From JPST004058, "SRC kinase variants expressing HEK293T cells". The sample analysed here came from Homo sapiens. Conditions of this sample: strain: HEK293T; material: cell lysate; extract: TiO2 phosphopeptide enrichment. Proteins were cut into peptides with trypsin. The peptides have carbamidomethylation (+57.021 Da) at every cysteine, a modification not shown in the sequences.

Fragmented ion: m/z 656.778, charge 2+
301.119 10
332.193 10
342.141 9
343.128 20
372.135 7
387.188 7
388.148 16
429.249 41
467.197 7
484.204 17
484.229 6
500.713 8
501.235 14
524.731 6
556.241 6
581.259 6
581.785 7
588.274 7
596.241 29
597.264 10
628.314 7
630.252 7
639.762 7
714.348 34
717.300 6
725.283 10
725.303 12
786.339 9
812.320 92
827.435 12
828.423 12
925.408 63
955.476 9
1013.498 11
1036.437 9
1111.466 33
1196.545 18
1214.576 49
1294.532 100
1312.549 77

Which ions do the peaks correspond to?
332.193 (y4), 429.249 (y5 +P), 596.241 (y6 +S(ph)), 725.283 (y7 +E), 812.320 (y8 +S), 925.408 (y9 +L), 1111.466 (y11 +GE), 556.241 (y11²⁺), 388.148 (b4), 501.235 (b5 +L), 588.274 (b6 +S), 717.300 (b7 +E), 714.348 (y8-H3PO4), 827.435 (y9-H3PO4), 1036.437 (y10-H2O), 1013.498 (y11-H3PO4), 484.204 (b5-NH3), 786.339 (b8-H3PO4), 1312.549 (parent), 387.188 (internal-GELS)

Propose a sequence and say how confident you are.
SNGELSES(ph)PGAGK
Confidence in the match: very strong, 99%
Other contenders: none close

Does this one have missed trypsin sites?
No, none.

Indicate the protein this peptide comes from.
Nucleosome-remodeling factor subunit BPTF (BPTF, Q12830), residues 756 to 768.

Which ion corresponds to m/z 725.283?
The ion at m/z 725.283 is y7, corresponding to the last 7 residues (ESPGAGK), charge 1+.